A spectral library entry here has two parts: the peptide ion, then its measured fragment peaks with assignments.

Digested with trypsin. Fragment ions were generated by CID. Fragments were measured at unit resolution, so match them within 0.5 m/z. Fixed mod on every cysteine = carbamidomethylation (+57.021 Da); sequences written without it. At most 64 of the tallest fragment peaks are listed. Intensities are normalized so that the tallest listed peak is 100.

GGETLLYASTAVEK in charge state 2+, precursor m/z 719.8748
356.1 15
458.2 12 b5
542.1 11
547.4 15 y5
571.3 26 b6
582.1 12
589.1 15
596.9 13
598.3 25 y11²⁺
612.4 14
617.7 13
630.8 12
634.3 25 y6
638.3 16
653.0 12
654.3 14
655.4 28
656.4 12
662.5 17
663.8 32
666.5 15
667.4 25
669.2 14
671.3 20
673.6 25
678.4 17
679.4 27
681.0 17
683.2 14
684.2 65
685.2 57
686.5 35
690.1 12
692.8 21
693.9 38
695.2 21
697.3 19
698.3 11
701.2 33
702.0 86
703.0 72
704.1 17
705.3 29 y7
706.8 35
707.9 39
708.9 12
710.5 100 precursor-H2O²⁺
711.4 80
713.2 21
734.3 12 b7
775.5 12
787.4 27 b8-H2O
788.2 13
805.5 20
852.3 15
868.4 55 y8
869.4 17 y8 13C
883.3 12
905.0 20
981.5 31 y9
1036.6 12
1082.5 60
1083.5 51
1229.6 14
P(correct): 98%

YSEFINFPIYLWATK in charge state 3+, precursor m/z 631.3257
391.3 13 y6²⁺
437.3 7
451.2 12 b7²⁺
496.4 100 y8²⁺
497.1 24
499.7 22 b8²⁺
505.2 16 y4
527.1 6 b4
529.6 7
542.3 8
548.2 9
549.1 8
549.9 11
556.4 14 b9²⁺
569.0 7
570.0 35 y9²⁺
580.5 6
584.9 6
588.5 21
595.0 9
596.2 19
597.1 9
599.4 10
604.0 16
605.1 7
606.8 7
611.1 14
613.1 41
614.1 47
615.1 11
618.2 13 y5
619.0 15
619.8 12
621.9 15
622.7 17
640.2 12 b5
646.6 7
684.7 7
694.3 8 b11²⁺
711.6 8
736.5 10
737.2 10 b6-NH3
754.3 39 b6
755.2 8 b6 13C
757.0 9 y12²⁺
781.4 51 y6
782.5 17 y6 13C
813.2 8
815.0 6
832.6 9
858.2 6
873.5 23 b14²⁺
874.4 6
883.4 13
884.4 18
885.4 7
894.5 12 y7
895.6 7 y7 13C
901.4 40 b7
902.3 8 b7 13C
991.5 38 y8
992.5 26 y8 13C
998.5 7 b8
1112.5 7
P(correct): 99%

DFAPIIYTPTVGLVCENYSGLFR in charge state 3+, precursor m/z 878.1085
334.1 7 b3
492.3 13 y4
544.3 7 b5
573.4 9 y9²⁺
579.3 20 y5
657.4 13 b6
707.9 13 y12²⁺
742.4 9 y6
744.5 10 b14²⁺
761.4 16
767.1 16
787.5 10
796.2 8
797.6 6
820.3 38 b7
821.5 13 b7 13C
822.6 7
825.8 9
829.2 6
836.4 6
840.0 6
843.4 12
844.7 7
848.1 6
851.0 7
851.9 6
856.3 46 y7 or y15²⁺
856.9 22
859.2 13
860.2 26
861.1 23
862.0 5
866.0 15
866.8 14
868.7 6
869.4 9
903.4 6 b8-H2O
907.1 53 y16²⁺
908.2 10
921.5 18 b8
922.5 11 b8 13C
979.8 10
985.4 8 y8
988.7 40 y17²⁺
989.7 10
1015.9 7
1027.6 19 b18²⁺
1045.5 9
1070.8 6
1071.5 7 b19²⁺
1090.5 6 b20-H2O²⁺
1094.5 7
1123.3 8
1141.5 11
1145.5 16 y9
1146.5 8 y9 13C
1150.3 100 y20²⁺
1151.1 25
1152.2 18
1155.9 7
1156.6 10
1185.7 6 y21²⁺
1229.9 7 b22²⁺
1487.9 6 b14
P(correct): 99%